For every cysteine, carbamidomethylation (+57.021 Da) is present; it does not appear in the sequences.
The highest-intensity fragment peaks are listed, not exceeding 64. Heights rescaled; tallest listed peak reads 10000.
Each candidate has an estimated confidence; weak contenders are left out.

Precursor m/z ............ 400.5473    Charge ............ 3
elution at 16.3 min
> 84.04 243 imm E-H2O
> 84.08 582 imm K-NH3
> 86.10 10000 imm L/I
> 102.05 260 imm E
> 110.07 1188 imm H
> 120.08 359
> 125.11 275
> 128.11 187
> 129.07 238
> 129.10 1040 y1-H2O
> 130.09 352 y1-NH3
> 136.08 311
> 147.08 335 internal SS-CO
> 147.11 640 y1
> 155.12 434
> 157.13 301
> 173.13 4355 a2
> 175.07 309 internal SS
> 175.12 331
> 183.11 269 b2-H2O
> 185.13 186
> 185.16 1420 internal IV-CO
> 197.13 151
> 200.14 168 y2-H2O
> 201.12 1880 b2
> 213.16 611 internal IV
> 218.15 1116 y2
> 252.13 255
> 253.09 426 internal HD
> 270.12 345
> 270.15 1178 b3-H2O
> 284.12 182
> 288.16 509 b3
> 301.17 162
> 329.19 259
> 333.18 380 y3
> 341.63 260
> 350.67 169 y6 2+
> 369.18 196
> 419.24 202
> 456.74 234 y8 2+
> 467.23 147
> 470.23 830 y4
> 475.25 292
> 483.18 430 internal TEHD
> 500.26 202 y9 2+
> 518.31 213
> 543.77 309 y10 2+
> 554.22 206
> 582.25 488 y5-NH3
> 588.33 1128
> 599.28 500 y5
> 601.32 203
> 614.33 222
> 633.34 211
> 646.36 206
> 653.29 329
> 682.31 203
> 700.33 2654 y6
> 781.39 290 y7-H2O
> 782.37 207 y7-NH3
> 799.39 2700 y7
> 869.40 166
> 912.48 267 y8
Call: LSSIVTEHDAK
ID confidence: very strong, 99%
Monoisotopic mass: 1198.6194 Da
Share of listed intensity explained: 82%
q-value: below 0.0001
From protein: Tyrosine--tRNA ligase (NEZAVI_LOCUS1109, A0A9P0GVV7)
Position in protein: 138-148
Species: Nezara viridula
Precursor neutral mass: 1198.620 Da
Stretches of unproven order: none

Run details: Sample organism: Nezara viridula. Sample details: material: salivary glands; sex and stage: mature female; extract: soluble protein extract, trypsin digest. The protease used was trypsin. The mass spectrometer was Q Exactive Plus.